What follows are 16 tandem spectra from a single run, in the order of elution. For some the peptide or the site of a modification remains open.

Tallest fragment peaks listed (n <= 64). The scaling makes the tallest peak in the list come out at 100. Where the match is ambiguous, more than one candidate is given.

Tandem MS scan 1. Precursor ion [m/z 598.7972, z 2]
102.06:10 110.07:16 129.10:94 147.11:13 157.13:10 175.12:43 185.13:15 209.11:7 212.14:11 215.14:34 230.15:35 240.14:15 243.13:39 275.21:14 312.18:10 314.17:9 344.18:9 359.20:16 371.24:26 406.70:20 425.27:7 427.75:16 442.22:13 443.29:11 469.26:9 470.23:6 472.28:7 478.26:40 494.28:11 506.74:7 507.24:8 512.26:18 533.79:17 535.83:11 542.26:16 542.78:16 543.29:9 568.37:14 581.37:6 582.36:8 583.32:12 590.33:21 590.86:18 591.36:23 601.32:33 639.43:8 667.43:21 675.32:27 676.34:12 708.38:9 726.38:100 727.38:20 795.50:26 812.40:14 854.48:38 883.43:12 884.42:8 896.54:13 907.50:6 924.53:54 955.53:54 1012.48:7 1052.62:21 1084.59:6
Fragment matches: none
Match: not identified
Some peaks fit a peptide that may have been co-isolated: LETKEPEPVR (2+), giving 175.12 -> y_1, 243.13 -> b_2, 344.18 -> b_3, 371.24 -> y_3, 472.28 -> b_4, 601.32 -> b_5, 726.38 -> y_6

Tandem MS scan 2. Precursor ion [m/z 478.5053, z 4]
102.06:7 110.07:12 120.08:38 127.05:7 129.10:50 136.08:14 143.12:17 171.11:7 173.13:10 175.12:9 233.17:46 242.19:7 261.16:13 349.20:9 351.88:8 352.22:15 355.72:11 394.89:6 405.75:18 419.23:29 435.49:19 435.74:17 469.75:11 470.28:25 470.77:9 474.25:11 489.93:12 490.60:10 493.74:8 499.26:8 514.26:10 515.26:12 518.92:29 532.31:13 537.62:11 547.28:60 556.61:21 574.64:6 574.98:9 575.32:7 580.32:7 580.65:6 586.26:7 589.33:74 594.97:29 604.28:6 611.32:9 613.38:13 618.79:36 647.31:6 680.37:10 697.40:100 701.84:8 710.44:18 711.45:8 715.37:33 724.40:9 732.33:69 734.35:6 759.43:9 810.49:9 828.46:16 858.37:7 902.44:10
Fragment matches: none
Match: no confident match
Some peaks fit a peptide that may have been co-isolated: SRGSESAGIGLGSAGK (3+), giving 419.23 -> y_5, 532.31 -> y_6, 589.33 -> y_7, 732.33 -> b_8, 759.43 -> y_9, 902.44 -> b_10

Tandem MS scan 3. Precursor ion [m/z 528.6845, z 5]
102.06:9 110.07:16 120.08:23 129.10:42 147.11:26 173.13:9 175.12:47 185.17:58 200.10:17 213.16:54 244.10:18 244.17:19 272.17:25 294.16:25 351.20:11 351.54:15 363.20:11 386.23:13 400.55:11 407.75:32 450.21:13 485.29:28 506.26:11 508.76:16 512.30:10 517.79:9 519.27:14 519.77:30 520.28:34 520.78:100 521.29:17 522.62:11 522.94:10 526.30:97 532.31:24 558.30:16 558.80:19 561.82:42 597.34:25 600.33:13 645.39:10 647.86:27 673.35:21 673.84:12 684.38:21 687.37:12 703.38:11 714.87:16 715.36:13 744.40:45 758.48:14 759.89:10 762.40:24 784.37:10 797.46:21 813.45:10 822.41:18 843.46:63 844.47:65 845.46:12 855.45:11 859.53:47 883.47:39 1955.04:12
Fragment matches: 147.11 -> y_1, 363.20 -> y_3, 526.30 -> y_9^2+, 351.20 -> y_9^3+, 561.82 -> y_10^2+, 597.34 -> y_11^2+, 647.86 -> y_12^2+, 508.76 -> b_9^2+, 558.30 -> b_10^2+, 673.35 -> b_12^2+, 600.33 -> b_17^3+, 1955.04 -> b_18, 129.10 -> y_1-H2O, 517.79 -> y_9-NH3^2+, 703.38 -> y_13-H2O^2+, 450.21 -> b_4-H2O, 714.87 -> b_13-H2O^2+, 715.36 -> b_13-NH3^2+, 102.06 -> Imm-E, 110.07 -> Imm-H, 558.80 -> b_10^2+ 13C
Match: SDKHPKPPEVTETAAPLRPQPSEK
Confidence: 90%
Mods: none; Mass error: +5.5 ppm; Intensity explained: 30%; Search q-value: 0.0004; Taxon: Acididesulfobacillus acetoxydans

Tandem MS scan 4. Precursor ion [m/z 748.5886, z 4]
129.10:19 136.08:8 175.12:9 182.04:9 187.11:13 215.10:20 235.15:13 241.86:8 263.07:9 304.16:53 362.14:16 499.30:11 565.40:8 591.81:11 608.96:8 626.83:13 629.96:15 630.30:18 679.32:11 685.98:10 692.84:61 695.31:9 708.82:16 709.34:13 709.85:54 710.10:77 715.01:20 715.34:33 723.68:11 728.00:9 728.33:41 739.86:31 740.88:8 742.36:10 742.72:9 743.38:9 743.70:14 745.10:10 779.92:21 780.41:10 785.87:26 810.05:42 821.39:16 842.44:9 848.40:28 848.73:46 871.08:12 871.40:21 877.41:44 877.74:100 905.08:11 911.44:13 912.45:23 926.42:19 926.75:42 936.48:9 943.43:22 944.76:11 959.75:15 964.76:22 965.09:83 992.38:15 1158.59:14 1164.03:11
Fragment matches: 175.12 -> y_1, 304.16 -> y_2, 692.84 -> y_15^2+, 785.87 -> y_17^2+, 821.39 -> y_18^2+, 715.01 -> y_22^3+, 810.05 -> y_24^3+, 848.40 -> y_25^3+, 877.41 -> y_26^3+, 926.42 -> y_27^3+, 964.76 -> y_28^3+, 215.10 -> b_2, 362.14 -> b_3, 187.11 -> a_2, 715.34 -> y_22^3+ 13C, 926.75 -> y_27^3+ 13C
Match: VDM(+15.99)SDWVSREEAGEPARPAAGSGSGGDER
Confidence: 90%
Mods: oxidation on M3; Mass error: +6.4 ppm; Intensity explained: 33%; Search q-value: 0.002; Taxon: Acididesulfobacillus acetoxydans

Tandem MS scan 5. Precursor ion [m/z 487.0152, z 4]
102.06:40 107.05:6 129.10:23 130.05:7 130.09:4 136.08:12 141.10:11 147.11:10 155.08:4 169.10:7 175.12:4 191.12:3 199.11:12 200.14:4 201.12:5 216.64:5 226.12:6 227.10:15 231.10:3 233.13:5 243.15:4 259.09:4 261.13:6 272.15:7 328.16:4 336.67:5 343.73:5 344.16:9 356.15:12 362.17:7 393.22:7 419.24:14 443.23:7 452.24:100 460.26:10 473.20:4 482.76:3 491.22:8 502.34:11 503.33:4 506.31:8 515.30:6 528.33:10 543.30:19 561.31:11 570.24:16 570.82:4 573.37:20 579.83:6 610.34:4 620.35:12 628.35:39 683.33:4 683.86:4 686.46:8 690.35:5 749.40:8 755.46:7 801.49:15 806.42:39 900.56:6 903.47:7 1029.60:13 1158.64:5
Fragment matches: 147.11 -> y_1, 502.34 -> y_4, 573.37 -> y_5, 686.46 -> y_6, 343.73 -> y_6^2+, 801.49 -> y_7, 900.56 -> y_8, 1029.60 -> y_9, 515.30 -> y_9^2+, 1158.64 -> y_10, 579.83 -> y_10^2+, 628.35 -> y_11^2+, 419.24 -> y_11^3+, 200.14 -> b_2, 460.26 -> b_4, 561.31 -> b_5, 690.35 -> b_6, 129.10 -> y_1-H2O, 130.09 -> y_1-NH3, 570.82 -> y_10-H2O^2+, 683.86 -> y_12-H2O^2+, 443.23 -> b_4-NH3, 543.30 -> b_5-H2O, 272.15 -> b_5-H2O^2+, 336.67 -> b_6-H2O^2+, 482.76 -> precursor-NH3^4+, 344.16 -> int. PYT-H2O, 356.15 -> int. EPE, 362.17 -> int. PYT, 491.22 -> int. PYTE, 570.24 -> int. PEEVD, 683.33 -> int. PEEVDI, 102.06 -> Imm-E, 136.08 -> Imm-Y
Match: KAPYTEPEEVDIANKIK
Confidence: 99%
Mods: none; Mass error: +5.8 ppm; Intensity explained: 54%; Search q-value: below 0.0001; Taxon: Acididesulfobacillus acetoxydans
Probably mixed in: APGENIFAR (2+), giving 169.10 -> b_2, 175.12 -> y_1, 226.12 -> b_3, 393.22 -> y_3, 506.31 -> y_4, 620.35 -> y_5, 749.40 -> y_6, 806.42 -> y_7

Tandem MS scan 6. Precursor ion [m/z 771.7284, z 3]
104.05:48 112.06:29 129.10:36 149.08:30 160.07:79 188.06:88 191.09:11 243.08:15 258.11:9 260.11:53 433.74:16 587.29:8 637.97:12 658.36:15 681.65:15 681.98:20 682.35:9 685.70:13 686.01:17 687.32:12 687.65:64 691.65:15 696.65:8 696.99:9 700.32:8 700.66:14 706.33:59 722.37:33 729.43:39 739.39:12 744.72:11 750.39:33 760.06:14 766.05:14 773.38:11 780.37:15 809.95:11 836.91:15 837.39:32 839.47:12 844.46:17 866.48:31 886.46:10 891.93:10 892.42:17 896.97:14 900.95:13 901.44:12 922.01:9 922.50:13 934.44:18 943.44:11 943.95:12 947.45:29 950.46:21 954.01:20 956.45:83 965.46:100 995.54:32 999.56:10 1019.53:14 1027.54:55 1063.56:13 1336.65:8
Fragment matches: 722.37 -> y_6, 837.39 -> y_7, 950.46 -> y_8, 1063.56 -> y_9, 839.47 -> y_14^2+, 896.97 -> y_15^2+, 954.01 -> y_16^2+, 1027.54 -> y_17^2+, 260.11 -> b_2, 682.35 -> b_11^2+, 658.36 -> y_6-CH4SO, 773.38 -> y_7-CH4SO, 999.56 -> y_9-CH4SO, 995.54 -> y_17-CH4SO^2+, 243.08 -> b_2-NH3, 750.39 -> precursor-CH4SO^3+, 766.05 -> precursor-NH3^3+, 104.05 -> Imm-M
Match: MQFNDTEKKKLLDEGM(+15.99)LTR
Confidence: 90%
Mods: oxidation on M16; Mass error: +5.6 ppm; Intensity explained: 29%; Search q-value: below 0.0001; Taxon: Acididesulfobacillus acetoxydans

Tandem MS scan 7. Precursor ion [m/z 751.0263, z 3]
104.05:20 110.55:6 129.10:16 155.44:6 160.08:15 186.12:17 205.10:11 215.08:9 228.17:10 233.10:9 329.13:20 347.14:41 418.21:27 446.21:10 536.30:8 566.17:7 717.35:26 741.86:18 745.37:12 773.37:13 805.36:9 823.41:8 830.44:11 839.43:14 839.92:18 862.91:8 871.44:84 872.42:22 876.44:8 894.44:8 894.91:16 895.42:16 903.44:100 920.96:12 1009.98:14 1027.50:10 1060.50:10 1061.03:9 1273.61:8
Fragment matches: 717.35 -> y_6, 830.44 -> y_7, 805.36 -> y_13^2+, 903.44 -> y_15^2+, 1009.98 -> y_17^2+, 1060.50 -> y_18^2+, 233.10 -> b_2, 347.14 -> b_3, 446.21 -> b_4, 129.10 -> y_1-H2O, 773.37 -> y_13-CH4SO^2+, 894.44 -> y_15-H2O^2+, 894.91 -> y_15-NH3^2+, 215.08 -> b_2-H2O, 329.13 -> b_3-H2O, 205.10 -> a_2, 418.21 -> a_4, 104.05 -> Imm-M
Match: MTNVPVEM(+15.99)EM(+15.99)NLLGNDRQK
Confidence: 90%
Mods: oxidation on M8 and oxidation on M10; Mass error: +5.7 ppm; Intensity explained: 54%; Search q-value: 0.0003; Taxon: Acididesulfobacillus acetoxydans

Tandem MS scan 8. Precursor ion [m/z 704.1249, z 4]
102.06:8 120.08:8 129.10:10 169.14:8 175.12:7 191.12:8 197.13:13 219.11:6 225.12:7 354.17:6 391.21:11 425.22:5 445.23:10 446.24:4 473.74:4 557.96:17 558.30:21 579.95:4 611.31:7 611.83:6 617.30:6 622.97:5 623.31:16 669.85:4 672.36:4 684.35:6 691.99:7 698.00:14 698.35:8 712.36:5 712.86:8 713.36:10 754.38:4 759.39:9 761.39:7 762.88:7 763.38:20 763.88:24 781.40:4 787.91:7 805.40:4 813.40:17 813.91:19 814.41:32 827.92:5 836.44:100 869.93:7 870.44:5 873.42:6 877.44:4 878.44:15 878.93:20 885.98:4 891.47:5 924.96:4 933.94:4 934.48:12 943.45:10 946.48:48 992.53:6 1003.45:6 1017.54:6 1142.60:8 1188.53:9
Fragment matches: 175.12 -> y_1, 684.35 -> y_5, 781.40 -> y_6, 391.21 -> y_6^2+, 759.39 -> y_12^2+, 787.91 -> y_13^2+, 836.44 -> y_14^2+, 557.96 -> y_14^3+, 885.98 -> y_15^2+, 761.39 -> b_7, 445.23 -> b_9^2+, 946.48 -> b_10, 473.74 -> b_10^2+, 1142.60 -> b_12, 763.38 -> y_6-H2O, 827.92 -> y_14-NH3^2+, 446.24 -> b_4-H2O, 814.41 -> b_8-H2O, 611.83 -> b_13-NH3^2+, 169.14 -> int. PV-CO, 197.13 -> int. PV, 102.06 -> Imm-E, 558.30 -> y_14^3+ 13C
Match: (-17.03)-QPVRPAEAGGPVPGPPREEKPPEPWR
Confidence: 90%
Mods: cyclisation to pyroglutamate on the N-terminus; Mass error: +10.5 ppm; Intensity explained: 51%; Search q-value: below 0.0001; Taxon: Acididesulfobacillus acetoxydans

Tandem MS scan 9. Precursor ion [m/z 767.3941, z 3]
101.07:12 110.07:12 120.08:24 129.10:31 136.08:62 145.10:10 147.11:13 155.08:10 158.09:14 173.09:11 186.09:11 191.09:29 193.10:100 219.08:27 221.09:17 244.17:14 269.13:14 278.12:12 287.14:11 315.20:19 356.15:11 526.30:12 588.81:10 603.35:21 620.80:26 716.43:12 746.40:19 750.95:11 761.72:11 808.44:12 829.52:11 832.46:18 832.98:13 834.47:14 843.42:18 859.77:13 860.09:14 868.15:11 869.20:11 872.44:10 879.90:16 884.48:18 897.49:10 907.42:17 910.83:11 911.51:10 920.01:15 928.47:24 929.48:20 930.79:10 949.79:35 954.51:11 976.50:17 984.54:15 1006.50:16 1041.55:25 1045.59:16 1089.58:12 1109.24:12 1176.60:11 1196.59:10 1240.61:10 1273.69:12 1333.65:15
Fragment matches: 603.35 -> y_7, 716.43 -> y_8, 829.52 -> y_9, 1045.59 -> y_11, 884.48 -> y_18^2+, 920.01 -> y_19^2+, 984.54 -> y_20^2+, 1041.55 -> y_21^2+, 219.08 -> b_2, 911.51 -> y_19-NH3^2+, 155.08 -> b_2-CH4SO, 269.13 -> b_3-CH4SO, 191.09 -> a_2, 761.72 -> precursor-NH3^3+, 110.07 -> Imm-H
Match: M(+15.99)ANEATDAHAKVSELISKAGGIA
Confidence: 90%
Mods: oxidation on M1; Mass error: +5.5 ppm; Intensity explained: 22%; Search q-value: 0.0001; Taxon: Acididesulfobacillus acetoxydans

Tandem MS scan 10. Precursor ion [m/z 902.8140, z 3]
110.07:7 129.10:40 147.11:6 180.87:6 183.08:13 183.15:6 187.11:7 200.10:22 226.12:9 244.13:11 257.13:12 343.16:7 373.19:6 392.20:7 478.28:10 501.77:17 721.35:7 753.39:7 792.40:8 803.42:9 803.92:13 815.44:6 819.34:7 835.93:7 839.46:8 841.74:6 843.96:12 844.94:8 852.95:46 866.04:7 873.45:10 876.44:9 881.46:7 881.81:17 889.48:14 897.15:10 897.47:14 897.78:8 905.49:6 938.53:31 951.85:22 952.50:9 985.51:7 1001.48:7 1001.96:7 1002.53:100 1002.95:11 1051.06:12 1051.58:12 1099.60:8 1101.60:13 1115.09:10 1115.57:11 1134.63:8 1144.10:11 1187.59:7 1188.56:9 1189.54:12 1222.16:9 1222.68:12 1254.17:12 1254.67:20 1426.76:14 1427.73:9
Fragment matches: 147.11 -> y_1, 478.28 -> y_4, 721.35 -> y_6, 792.40 -> y_7, 905.49 -> y_8, 1002.53 -> y_9, 501.77 -> y_9^2+, 1101.60 -> y_10, 1051.06 -> y_19^2+, 1144.10 -> y_21^2+, 1254.17 -> y_23^2+, 200.10 -> b_2, 257.13 -> b_3, 803.42 -> b_15^2+, 852.95 -> b_16^2+, 1115.09 -> b_21^2+, 129.10 -> y_1-H2O, 985.51 -> y_9-NH3, 1222.16 -> y_23-CH4SO^2+, 183.08 -> b_2-NH3, 843.96 -> b_16-H2O^2+, 897.15 -> precursor-NH3^3+, 187.11 -> int. SV, 244.13 -> int. DK, 803.92 -> b_15^2+ 13C, 1254.67 -> y_23^2+ 13C
Match: AQGYSVGKSLLEEDKVPLAQDLM(+15.99)AK
Confidence: 90%
Mods: oxidation on M23; Mass error: +9.4 ppm; Intensity explained: 54%; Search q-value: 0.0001; Taxon: Acididesulfobacillus acetoxydans

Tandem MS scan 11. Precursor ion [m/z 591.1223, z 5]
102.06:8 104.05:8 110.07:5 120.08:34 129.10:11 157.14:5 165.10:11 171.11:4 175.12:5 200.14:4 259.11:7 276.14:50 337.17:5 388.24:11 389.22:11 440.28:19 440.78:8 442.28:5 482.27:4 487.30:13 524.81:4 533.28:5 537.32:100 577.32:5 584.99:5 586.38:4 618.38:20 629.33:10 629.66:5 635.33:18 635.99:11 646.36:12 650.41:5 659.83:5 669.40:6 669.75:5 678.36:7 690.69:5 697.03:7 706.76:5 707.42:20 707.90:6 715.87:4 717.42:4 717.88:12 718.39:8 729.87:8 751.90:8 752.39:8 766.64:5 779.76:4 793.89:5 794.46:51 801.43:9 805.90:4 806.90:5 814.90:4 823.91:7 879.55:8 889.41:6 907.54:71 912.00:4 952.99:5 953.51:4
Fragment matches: none
Match: not identified

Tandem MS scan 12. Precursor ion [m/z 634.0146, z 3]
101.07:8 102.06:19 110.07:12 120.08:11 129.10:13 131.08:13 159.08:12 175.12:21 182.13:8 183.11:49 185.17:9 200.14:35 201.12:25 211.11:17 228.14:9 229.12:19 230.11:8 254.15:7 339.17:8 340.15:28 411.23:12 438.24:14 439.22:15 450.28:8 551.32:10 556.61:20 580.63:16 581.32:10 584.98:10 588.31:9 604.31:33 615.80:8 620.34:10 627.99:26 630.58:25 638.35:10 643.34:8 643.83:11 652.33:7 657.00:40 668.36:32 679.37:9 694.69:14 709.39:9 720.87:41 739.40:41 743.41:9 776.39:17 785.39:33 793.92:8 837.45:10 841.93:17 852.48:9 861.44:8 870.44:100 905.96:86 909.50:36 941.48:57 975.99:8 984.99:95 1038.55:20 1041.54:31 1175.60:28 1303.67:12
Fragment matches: 175.12 -> y_1, 743.41 -> y_6, 159.08 -> b_2, 785.39 -> b_7, 643.34 -> b_11^2+, 254.15 -> b_3-H2O, 604.31 -> b_6-H2O, 131.08 -> a_2, 101.07 -> Imm-Q, 102.06 -> Imm-E, 110.07 -> Imm-H
Match: TGIHVNYMKLQETPLR
Confidence: 90%
Mods: none; Mass error: +9.6 ppm; Intensity explained: 13%; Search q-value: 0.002; Taxon: Acididesulfobacillus acetoxydans

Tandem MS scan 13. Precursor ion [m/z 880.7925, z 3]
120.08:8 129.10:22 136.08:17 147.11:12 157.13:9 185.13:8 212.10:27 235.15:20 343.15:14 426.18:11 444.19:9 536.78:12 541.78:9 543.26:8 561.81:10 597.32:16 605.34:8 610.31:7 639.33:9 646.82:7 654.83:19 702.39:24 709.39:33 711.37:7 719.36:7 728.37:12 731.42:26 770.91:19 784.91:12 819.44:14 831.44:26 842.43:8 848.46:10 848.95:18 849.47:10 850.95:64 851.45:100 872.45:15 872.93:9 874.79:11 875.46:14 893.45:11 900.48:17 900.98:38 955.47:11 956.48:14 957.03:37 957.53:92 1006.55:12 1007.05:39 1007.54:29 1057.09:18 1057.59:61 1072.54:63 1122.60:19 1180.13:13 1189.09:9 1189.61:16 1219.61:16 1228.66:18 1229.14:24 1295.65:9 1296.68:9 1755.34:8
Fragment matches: 147.11 -> y_1, 731.42 -> y_6, 1072.54 -> y_9, 536.78 -> y_9^2+, 1219.61 -> y_10, 610.31 -> y_10^2+, 702.39 -> b_6, 831.44 -> b_7, 1122.60 -> b_9, 561.81 -> b_9^2+, 597.32 -> b_10^2+, 654.83 -> b_11^2+, 711.37 -> b_12^2+, 784.91 -> b_13^2+, 955.47 -> b_16^2+, 129.10 -> y_1-H2O, 1189.09 -> b_20-H2O^2+, 874.79 -> precursor-H2O^3+, 120.08 -> Imm-F, 136.08 -> Imm-Y
Match: TRSPFLEKYADLFPEDPMKEVK
Confidence: 90%
Mods: none; Mass error: +9.5 ppm; Intensity explained: 27%; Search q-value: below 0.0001; Taxon: Acididesulfobacillus acetoxydans

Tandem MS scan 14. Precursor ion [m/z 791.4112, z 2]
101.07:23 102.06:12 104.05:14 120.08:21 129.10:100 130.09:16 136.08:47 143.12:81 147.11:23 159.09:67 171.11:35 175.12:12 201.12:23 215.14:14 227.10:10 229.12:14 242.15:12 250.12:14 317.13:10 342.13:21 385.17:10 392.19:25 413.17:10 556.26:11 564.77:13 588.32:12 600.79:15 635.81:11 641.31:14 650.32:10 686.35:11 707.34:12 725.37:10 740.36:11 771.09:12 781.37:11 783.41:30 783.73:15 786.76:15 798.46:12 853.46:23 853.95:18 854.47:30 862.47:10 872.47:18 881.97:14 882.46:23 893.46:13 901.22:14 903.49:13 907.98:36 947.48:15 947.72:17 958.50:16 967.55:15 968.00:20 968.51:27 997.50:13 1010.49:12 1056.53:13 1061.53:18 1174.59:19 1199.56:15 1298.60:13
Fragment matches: none
Match: unknown

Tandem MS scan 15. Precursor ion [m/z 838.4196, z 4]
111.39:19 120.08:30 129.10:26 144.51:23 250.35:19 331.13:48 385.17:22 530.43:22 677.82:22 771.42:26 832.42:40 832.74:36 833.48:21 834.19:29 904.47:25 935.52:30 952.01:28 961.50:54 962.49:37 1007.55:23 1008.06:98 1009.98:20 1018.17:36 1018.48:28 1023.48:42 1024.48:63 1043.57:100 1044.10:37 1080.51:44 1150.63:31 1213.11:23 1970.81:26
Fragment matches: none
Match: not identified

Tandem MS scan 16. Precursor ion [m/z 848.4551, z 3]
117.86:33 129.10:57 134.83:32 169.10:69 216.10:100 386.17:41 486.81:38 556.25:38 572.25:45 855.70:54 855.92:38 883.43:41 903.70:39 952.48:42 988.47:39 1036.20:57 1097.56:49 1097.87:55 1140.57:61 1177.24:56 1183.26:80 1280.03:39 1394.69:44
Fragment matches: none
Match: unknown

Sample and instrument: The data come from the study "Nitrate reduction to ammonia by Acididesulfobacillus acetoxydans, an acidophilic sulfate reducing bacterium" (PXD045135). Material from Acididesulfobacillus acetoxydans was analysed. Experimental condition: strain: DSM 29876; material: cells; medium: anoxic basal medium with glycerol and yeast extract; time: mid-exponential phase; treatment: sulfate as electron acceptor (20 mM sulfate). Protein cleavage by trypsin. Setup: Orbitrap Exploris 480, HCD.